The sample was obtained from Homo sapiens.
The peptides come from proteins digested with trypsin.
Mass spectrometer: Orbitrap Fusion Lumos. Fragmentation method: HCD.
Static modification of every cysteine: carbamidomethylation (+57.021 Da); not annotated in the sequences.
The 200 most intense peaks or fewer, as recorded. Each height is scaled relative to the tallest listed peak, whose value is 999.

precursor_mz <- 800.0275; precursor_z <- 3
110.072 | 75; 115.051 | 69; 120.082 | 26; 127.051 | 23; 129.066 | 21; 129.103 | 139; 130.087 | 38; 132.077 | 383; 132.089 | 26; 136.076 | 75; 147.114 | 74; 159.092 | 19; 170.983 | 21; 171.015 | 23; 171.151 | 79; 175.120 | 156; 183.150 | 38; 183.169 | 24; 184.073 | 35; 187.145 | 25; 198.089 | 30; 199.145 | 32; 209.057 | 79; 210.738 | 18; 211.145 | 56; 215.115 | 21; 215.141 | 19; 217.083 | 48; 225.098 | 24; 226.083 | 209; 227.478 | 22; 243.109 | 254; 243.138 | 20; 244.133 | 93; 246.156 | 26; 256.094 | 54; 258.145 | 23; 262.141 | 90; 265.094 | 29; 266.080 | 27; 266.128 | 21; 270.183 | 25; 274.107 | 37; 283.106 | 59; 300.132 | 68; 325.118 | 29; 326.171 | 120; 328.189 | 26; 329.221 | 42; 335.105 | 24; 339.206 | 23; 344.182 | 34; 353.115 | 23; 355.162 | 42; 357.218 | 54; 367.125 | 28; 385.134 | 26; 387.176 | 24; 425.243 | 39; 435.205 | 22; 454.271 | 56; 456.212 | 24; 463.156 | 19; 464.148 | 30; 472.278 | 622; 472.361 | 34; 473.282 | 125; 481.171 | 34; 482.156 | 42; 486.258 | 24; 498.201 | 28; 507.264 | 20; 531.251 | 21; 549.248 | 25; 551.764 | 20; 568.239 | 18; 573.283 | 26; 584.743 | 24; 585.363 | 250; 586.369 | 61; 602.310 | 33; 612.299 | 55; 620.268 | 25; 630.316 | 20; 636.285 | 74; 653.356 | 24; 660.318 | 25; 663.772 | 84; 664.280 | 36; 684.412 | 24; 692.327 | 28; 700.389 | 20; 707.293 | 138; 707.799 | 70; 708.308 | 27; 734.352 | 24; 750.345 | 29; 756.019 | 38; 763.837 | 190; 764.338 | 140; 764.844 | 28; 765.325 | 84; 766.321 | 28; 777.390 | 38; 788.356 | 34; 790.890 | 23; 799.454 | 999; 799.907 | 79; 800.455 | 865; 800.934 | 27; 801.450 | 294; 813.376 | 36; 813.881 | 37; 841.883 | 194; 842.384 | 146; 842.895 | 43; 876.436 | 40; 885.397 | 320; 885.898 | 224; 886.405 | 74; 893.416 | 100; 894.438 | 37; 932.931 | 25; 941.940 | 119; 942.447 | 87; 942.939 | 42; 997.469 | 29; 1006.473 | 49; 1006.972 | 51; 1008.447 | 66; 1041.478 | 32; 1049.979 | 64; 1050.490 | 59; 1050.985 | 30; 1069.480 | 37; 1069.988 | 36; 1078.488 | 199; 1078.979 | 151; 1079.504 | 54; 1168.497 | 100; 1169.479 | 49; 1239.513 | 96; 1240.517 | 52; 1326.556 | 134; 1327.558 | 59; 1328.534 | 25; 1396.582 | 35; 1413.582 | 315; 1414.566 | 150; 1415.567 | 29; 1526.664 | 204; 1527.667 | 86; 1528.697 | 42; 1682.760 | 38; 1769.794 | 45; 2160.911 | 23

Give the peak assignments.
y1 at 175.120; y3 at 435.205; y4 at 549.248; y5 at 636.285; y6 at 765.325; y7 at 893.416; y8 at 1008.447; y9++ at 584.743; y10 at 1239.513; y10++ at 620.268; y11 at 1326.556; y11++ at 663.772; y12 at 1413.582; y12++ at 707.293; y13 at 1526.664; y13++ at 763.837; y14++ at 813.376; y15 at 1682.760; y15++ at 841.883; y16 at 1769.794; y16++ at 885.397; y17++ at 941.940; y18++ at 1006.473; y19++ at 1049.979; y20++ at 1078.488; b2 at 243.109; b3 at 300.132; y17-H2O++ at 932.931; y18-H2O++ at 997.469; y19-NH3++ at 1041.478; y20-H2O++ at 1069.480; b2-H2O at 225.098; b2-NH3 at 226.083; b3-NH3 at 283.106; b5-H2O at 498.201; a2 at 215.115; int. EL-CO at 215.141; int. SE at 217.083; int. EL at 243.138; int. DK at 244.133; int. GSE-H2O at 256.094; int. KE at 258.145; int. GVI at 270.183; int. GSE at 274.107; int. LSGV at 357.218; y11++ iso1 at 664.280; y12++ iso1 at 707.799; y13++ iso1 at 764.338; y13++ iso2 at 764.844; y6 iso1 at 766.321; y14++ iso1 at 813.881; y15++ iso1 at 842.384; y16++ iso1 at 885.898; y16++ iso2 at 886.405; y17++ iso1 at 942.447; y18++ iso1 at 1006.972; y19++ iso1 at 1050.490; y19++ iso2 at 1050.985; y20-H2O++ iso1 at 1069.988; y10 iso1 at 1240.517; y11 iso1 at 1327.558; y13 iso1 at 1527.667

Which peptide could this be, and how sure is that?
NQGSELSGVISSACDKESNMER
Match confidence: 0.99

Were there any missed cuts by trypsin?
Total missed: 1 (after K16).

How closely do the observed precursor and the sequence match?
The calculated m/z is 800.0252, so the error is +2.9 ppm.

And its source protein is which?
Mitotic checkpoint serine/threonine-protein kinase BUB1 (BUB1, O43683), residues 188 to 209.